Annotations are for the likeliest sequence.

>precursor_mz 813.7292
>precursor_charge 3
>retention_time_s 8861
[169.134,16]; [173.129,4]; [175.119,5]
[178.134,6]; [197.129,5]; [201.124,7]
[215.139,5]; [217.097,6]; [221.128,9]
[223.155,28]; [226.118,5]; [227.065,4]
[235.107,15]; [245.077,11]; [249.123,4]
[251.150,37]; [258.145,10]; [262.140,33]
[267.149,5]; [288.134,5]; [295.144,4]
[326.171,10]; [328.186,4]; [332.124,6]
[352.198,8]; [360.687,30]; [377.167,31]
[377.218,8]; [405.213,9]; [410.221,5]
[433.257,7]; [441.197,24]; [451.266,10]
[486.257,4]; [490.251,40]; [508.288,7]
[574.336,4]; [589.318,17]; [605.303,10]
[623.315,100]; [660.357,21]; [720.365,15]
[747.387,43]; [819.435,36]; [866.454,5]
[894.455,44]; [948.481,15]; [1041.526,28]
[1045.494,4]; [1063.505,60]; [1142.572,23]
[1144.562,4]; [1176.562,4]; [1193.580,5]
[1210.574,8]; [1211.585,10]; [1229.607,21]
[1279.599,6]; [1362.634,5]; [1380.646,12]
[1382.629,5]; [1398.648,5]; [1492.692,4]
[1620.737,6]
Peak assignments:
262.140,y2
377.167,y3
490.251,y4
589.318,y5
660.357,y6
747.387,y7
894.455,y8
1041.526,y9
1142.572,y10
1229.607,y11
1620.737,y14
251.150,b2
352.198,b3
451.266,b4
508.288,b5
623.315,b6
720.365,b7
360.687,b7^2
819.435,b8
410.221,b8^2
948.481,b9
1063.505,b10
1210.574,b11
1398.648,b13
1211.585,y11-H2O
433.257,b4-H2O
605.303,b6-H2O
1045.494,b10-H2O
1279.599,b12-H2O
1380.646,b13-H2O
223.155,a2
169.134,internal PV-CO
173.129,internal TV-CO
197.129,internal PV
201.124,internal TV
215.139,internal IT
217.097,internal FS-H2O
221.128,internal TF-CO
227.065,internal ED-H2O
235.107,internal FS
245.077,internal ED
249.123,internal TF
258.145,internal TVG
267.149,internal FF-CO
295.144,internal FF
326.171,internal PVE
328.186,internal VID
405.213,internal FSAV
441.197,internal DPVE
Proposed sequence: HITVGDPVEDFSTFFSAVIDDK
Reliability: 99%
Other possibilities: -
Mods: none
Calculated monoisotopic mass: 2438.1642 Da
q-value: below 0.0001
Order taken from the database: H1-I2, D21-K22

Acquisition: The sample comes from Dicentrarchus labrax. The sample: material: liver; time: 85 days of feeding. Proteins were cut into peptides with trypsin. The instrument was Q Exactive.